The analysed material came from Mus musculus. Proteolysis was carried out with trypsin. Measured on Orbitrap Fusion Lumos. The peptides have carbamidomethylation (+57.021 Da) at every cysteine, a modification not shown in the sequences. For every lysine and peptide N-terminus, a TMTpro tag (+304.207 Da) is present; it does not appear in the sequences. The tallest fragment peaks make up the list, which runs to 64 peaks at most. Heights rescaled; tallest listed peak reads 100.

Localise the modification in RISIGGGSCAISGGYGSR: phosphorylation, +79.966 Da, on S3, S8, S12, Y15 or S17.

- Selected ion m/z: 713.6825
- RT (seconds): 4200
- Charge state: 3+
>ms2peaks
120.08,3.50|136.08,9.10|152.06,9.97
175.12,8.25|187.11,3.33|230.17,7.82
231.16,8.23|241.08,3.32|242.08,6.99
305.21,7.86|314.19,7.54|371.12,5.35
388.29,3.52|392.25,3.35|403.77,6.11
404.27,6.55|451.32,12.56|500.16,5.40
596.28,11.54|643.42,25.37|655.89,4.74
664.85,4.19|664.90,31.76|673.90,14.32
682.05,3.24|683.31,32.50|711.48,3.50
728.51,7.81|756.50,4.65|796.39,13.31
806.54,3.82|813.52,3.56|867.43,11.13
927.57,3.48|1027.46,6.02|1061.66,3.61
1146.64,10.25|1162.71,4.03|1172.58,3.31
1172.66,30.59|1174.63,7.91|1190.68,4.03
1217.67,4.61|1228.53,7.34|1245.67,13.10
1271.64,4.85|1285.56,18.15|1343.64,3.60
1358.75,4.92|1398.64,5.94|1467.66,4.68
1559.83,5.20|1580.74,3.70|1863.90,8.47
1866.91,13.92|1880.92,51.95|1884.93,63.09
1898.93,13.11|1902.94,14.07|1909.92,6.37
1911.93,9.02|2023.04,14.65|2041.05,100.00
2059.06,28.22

There is a fit between y13 at 1228.53, y14 at 1285.56 and y15 at 1398.64 and S3, and none between y13 at 1228.53, y14 at 1285.56 and y15 at 1398.64 and S8. Putting the modification on S3 matches y7 at 683.31, y8 at 796.39 and y14 at 1285.56; putting it on S12 does not. The modification must be on S3, not on Y15, to fit y7 at 683.31, y8 at 796.39 and y14 at 1285.56. The modification lies on S3, hence RIS[Phospho]IGGGSCAISGGYGSR.

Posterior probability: 0.99
Peak annotations: 136.08 -> imm(Y) | 175.12 -> y1 | 231.16 -> b1 2+ | 305.21 -> whole tag | 596.28 -> y6 | 643.42 -> b3-H3PO4 | 683.31 -> y7 | 756.50 -> b4-H3PO4 | 796.39 -> y8 | 813.52 -> b5-H3PO4 | 867.43 -> y9 | 927.57 -> b7-H3PO4 | 1027.46 -> y10 | 1174.63 -> b9-H3PO4 | 1228.53 -> y13 | 1245.67 -> b10-H3PO4 | 1285.56 -> y14 | 1343.64 -> b10 | 1358.75 -> b11-H3PO4 | 1398.64 -> y15 | 1467.66 -> y16-H3PO4 | 1559.83 -> b14-H3PO4 | 1580.74 -> y17-H3PO4